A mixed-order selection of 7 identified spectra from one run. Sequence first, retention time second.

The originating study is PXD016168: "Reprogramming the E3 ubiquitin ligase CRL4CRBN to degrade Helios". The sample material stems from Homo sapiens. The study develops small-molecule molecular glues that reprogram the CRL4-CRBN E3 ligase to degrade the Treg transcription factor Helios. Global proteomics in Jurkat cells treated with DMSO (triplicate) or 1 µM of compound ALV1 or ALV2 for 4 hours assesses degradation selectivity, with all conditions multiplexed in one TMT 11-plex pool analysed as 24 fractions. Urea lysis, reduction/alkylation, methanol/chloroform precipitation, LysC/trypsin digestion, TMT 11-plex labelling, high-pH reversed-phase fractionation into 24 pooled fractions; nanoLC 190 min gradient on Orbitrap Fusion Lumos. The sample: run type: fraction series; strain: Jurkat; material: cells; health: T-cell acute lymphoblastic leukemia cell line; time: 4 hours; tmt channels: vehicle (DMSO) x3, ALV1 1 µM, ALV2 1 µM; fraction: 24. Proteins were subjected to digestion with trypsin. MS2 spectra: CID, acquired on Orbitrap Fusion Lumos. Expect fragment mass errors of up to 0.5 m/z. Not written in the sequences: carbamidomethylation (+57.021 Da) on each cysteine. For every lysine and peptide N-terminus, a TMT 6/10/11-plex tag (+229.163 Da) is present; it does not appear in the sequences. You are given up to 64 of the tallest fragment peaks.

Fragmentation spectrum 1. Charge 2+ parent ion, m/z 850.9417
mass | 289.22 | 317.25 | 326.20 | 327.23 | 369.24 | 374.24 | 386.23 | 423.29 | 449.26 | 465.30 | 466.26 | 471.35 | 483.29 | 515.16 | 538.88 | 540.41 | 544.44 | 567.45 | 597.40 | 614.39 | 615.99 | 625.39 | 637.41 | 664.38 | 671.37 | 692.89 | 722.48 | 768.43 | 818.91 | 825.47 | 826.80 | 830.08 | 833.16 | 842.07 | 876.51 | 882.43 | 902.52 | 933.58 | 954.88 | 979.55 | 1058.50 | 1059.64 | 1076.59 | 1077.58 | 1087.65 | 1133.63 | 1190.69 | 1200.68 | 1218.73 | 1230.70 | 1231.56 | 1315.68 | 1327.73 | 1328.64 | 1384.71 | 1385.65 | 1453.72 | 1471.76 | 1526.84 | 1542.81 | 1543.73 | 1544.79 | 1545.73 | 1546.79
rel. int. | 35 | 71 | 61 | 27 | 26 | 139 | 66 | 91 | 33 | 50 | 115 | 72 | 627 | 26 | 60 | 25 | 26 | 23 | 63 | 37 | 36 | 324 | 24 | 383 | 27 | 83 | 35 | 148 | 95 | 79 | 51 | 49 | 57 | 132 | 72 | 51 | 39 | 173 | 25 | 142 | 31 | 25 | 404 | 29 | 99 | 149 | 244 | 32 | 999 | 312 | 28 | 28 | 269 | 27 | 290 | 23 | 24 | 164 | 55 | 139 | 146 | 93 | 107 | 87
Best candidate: SGPPGPPGGPGMPPGGR
Estimated confidence: 0.99
Assignments: 386.23 [y4], 483.29 [y5], 614.39 [y6], 671.37 [y7], 768.43 [y8], 825.47 [y9], 882.43 [y10], 979.55 [y11], 1076.59 [y12], 538.88 [y12++], 1133.63 [y13], 567.45 [y13++], 1230.70 [y14], 615.99 [y14++], 1327.73 [y15], 664.38 [y15++], 1384.71 [y16], 692.89 [y16++], 317.25 [b1], 374.24 [b2], 471.35 [b3], 625.39 [b5], 722.48 [b6], 876.51 [b8], 933.58 [b9], 1087.65 [b11], 1218.73 [b12], 1315.68 [b13], 1526.84 [b16], 369.24 [y4-NH3], 465.30 [y5-H2O], 466.26 [y5-NH3], 1200.68 [b12-H2O], 540.41 [a4], 1190.69 [a12], 842.07 [precursor-H2O++], 1077.58 [y12 13C], 1231.56 [y14 13C], 1328.64 [y15 13C], 1385.65 [y16 13C]
Eluted at 42.2 min

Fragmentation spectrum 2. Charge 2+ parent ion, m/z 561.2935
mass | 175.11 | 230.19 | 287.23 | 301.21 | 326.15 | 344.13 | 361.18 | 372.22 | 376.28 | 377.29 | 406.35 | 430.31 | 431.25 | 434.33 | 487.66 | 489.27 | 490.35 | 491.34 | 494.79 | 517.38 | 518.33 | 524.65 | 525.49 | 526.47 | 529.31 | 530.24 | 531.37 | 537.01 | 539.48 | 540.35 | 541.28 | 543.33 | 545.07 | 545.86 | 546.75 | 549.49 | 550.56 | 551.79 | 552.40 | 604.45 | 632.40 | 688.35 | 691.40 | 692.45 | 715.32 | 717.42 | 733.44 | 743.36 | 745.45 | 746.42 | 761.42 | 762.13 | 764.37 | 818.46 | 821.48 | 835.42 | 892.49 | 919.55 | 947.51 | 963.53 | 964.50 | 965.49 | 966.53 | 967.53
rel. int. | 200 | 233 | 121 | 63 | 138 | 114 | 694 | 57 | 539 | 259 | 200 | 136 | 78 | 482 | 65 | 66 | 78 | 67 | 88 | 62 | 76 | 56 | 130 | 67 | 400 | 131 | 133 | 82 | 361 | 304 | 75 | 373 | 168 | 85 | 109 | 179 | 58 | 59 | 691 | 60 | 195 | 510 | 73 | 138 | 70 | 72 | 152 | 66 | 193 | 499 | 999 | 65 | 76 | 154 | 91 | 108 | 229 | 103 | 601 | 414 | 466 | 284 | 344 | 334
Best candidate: GFPTEGER
Estimated confidence: 0.99
Assignments: 175.11 [y1], 361.18 [y3], 490.35 [y4], 688.35 [y6], 835.42 [y7], 287.23 [b1], 434.33 [b2], 531.37 [b3], 632.40 [b4], 761.42 [b5], 818.46 [b6], 947.51 [b7], 743.36 [b5-H2O], 406.35 [a2], 604.45 [a4], 733.44 [a5], 552.40 [precursor-H2O++]
Eluted at 28.9 min

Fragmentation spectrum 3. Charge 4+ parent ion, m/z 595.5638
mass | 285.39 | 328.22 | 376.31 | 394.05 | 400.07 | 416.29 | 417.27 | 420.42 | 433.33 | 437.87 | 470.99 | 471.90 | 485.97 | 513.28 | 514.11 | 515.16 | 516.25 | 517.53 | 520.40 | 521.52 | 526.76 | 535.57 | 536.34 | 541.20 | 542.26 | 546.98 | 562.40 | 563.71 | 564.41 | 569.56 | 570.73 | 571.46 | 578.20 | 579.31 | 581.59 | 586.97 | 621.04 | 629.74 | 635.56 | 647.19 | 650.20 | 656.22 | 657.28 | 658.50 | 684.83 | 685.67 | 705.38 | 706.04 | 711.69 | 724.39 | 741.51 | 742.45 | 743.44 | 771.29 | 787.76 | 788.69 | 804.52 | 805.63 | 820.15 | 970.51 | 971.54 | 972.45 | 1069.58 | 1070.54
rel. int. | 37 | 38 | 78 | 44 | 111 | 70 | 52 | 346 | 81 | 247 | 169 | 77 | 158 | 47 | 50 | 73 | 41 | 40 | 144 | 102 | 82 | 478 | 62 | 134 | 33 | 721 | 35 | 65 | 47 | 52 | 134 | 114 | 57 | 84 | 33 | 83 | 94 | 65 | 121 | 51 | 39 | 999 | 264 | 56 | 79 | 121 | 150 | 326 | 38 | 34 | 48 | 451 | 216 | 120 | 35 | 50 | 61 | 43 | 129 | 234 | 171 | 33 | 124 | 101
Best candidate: FDSYPMVLGAQHFHSGK
Estimated confidence: 0.98
Assignments: 376.31 [y1], 433.33 [y2], 520.40 [y3], 804.52 [y5], 570.73 [y8++], 400.07 [y9+++], 437.87 [y10+++], 705.38 [y11++], 470.99 [y11+++], 771.29 [y12++], 546.98 [y13+++], 579.31 [b3], 742.45 [b4], 420.42 [b5++], 970.51 [b6], 485.97 [b6++], 788.69 [b12++], 416.29 [y2-NH3], 724.39 [b4-H2O], 535.57 [y7++ or b7++], 656.22 [y10++ or b10++], 1069.58 [y7 or b7], 743.44 [b4 13C], 971.54 [b6 13C]
Eluted at 115.1 min

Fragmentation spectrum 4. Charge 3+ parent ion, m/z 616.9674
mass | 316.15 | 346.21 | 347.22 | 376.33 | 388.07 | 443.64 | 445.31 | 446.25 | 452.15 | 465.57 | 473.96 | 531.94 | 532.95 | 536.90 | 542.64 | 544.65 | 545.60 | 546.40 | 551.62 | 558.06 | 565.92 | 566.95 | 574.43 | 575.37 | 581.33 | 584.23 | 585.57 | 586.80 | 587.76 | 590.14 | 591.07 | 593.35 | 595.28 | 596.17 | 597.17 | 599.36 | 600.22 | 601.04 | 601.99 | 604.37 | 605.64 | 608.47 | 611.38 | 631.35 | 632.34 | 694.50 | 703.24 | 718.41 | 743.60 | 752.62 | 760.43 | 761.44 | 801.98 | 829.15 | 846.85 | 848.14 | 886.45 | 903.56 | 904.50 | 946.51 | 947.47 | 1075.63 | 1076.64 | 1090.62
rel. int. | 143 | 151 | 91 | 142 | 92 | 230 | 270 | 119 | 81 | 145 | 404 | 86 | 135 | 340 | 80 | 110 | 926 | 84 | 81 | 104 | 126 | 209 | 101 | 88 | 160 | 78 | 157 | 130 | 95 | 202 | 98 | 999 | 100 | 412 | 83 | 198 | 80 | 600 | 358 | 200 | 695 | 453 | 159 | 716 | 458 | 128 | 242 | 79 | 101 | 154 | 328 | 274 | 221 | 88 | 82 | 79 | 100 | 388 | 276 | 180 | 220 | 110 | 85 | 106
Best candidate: M[+15.9949]NINGQWEGEVNGR
Estimated confidence: 0.99
Assignments: 346.21 [y3], 445.31 [y4], 574.43 [y5], 631.35 [y6], 760.43 [y7], 946.51 [y8], 473.96 [y8++], 604.37 [b3], 718.41 [b4], 903.56 [b6], 545.60 [b7++], 752.62 [b11++], 886.45 [b6-NH3], 601.04 [b8-H2O++], 743.60 [b11-H2O++], 904.50 [b6 13C]
Eluted at 47.9 min

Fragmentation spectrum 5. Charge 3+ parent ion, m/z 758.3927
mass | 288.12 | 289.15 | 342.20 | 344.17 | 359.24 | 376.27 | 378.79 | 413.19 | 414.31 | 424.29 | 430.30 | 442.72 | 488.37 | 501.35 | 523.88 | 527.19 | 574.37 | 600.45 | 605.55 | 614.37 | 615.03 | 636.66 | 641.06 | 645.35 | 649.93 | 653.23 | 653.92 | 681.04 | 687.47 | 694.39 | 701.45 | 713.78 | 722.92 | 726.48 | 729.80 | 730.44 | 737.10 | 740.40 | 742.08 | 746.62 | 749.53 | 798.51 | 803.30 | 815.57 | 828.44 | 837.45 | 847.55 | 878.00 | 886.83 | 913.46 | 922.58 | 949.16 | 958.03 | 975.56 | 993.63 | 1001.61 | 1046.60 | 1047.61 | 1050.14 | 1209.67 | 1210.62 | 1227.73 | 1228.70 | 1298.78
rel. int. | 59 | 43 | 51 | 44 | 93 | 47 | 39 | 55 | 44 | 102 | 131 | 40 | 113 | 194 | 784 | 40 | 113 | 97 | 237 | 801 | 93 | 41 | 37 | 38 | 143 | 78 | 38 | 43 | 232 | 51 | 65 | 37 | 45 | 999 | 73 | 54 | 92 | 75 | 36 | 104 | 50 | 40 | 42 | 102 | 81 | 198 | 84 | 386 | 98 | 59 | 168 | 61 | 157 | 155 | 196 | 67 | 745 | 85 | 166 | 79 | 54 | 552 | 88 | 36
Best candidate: ALCLCQAPEDANTVAAALR
Estimated confidence: 0.99
Assignments: 359.24 [y3], 430.30 [y4], 501.35 [y5], 600.45 [y6], 701.45 [y7], 815.57 [y8], 1001.61 [y10], 1227.73 [y12], 614.37 [y12++], 1298.78 [y13], 649.93 [y13++], 574.37 [b3], 687.47 [b4], 847.55 [b5], 424.29 [b5++], 975.56 [b6], 488.37 [b6++], 1046.60 [b7], 523.88 [b7++], 694.39 [b10++], 837.45 [b13++], 886.83 [b14++], 922.58 [b15++], 958.03 [b16++], 993.63 [b17++], 1050.14 [b18++], 798.51 [y8-NH3], 1209.67 [y12-H2O], 605.55 [y12-H2O++], 828.44 [b13-H2O++], 878.00 [b14-H2O++], 913.46 [b15-H2O++], 949.16 [b16-H2O++], 1047.61 [b7 13C], 1228.70 [y12 13C]
Eluted at 154.0 min

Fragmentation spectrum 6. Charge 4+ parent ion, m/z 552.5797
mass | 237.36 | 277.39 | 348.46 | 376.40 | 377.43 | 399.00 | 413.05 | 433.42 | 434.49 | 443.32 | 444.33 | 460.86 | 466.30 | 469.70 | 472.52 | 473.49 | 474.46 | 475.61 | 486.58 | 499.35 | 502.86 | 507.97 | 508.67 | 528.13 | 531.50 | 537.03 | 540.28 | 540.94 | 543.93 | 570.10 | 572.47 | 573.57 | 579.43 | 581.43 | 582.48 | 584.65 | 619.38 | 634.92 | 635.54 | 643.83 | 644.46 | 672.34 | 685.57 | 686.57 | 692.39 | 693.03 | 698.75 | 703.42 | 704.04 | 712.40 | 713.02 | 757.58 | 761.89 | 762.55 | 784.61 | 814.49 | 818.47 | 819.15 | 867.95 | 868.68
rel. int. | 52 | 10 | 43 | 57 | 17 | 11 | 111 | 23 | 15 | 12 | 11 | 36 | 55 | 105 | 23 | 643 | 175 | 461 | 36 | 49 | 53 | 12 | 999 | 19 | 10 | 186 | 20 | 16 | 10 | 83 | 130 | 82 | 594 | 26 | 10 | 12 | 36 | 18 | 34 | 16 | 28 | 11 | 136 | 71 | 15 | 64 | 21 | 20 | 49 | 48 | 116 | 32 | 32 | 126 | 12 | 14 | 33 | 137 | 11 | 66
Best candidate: LTHNEFTITHVIVPK
Estimated confidence: 0.99
Assignments: 376.40 [y1], 473.49 [y2], 237.36 [y2++], 572.47 [y3], 685.57 [y4], 581.43 [b3], 348.46 [b4++], 486.58 [b6++], 537.03 [b7++], 712.40 [b10++], 475.61 [b10+++], 508.67 [b11+++], 818.47 [b12++], 579.43 [b13+++], 413.05 [b5++ or y9+++], 377.43 [y1 13C], 474.46 [y2 13C], 582.48 [b3 13C], 686.57 [y4 13C]
Eluted at 119.5 min

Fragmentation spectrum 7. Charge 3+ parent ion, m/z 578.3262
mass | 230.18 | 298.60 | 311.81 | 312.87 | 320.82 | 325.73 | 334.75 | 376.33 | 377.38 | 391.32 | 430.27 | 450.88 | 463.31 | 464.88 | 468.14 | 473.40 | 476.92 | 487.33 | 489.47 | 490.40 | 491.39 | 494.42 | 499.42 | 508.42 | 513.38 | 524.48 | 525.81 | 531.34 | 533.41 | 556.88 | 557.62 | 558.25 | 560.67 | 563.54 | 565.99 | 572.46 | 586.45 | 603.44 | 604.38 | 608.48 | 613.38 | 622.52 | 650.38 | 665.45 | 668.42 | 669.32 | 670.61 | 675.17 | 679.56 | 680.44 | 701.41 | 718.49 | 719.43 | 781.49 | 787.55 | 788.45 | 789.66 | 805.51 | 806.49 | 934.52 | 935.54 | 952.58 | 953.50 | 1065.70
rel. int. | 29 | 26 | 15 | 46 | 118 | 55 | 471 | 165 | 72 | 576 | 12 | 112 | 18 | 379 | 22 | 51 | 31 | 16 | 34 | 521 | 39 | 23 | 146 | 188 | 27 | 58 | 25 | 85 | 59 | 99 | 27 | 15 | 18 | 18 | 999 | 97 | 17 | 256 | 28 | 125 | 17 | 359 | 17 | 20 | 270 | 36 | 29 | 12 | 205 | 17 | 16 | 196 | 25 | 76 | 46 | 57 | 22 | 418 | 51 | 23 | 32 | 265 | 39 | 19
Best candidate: EATHLFSDLNK
Estimated confidence: 0.99
Assignments: 376.33 [y1], 490.40 [y2], 603.44 [y3], 718.49 [y4], 805.51 [y5], 952.58 [y6], 476.92 [y6++], 1065.70 [y7], 533.41 [y7++], 430.27 [b2], 531.34 [b3], 668.42 [b4], 334.75 [b4++], 781.49 [b5], 391.32 [b5++], 464.88 [b6++], 508.42 [b7++], 565.99 [b8++], 622.52 [b9++], 679.56 [b10++], 473.40 [y2-NH3], 788.45 [y5-NH3], 934.52 [y6-H2O], 935.54 [y6-NH3], 524.48 [y7-H2O++], 513.38 [b3-H2O], 499.42 [b7-H2O++], 556.88 [b8-H2O++], 572.46 [precursor-H2O+++], 491.39 [y2 13C], 604.38 [y3 13C], 669.32 [b4 13C], 719.43 [y4 13C], 806.49 [y5 13C], 953.50 [y6 13C]
Eluted at 91.6 min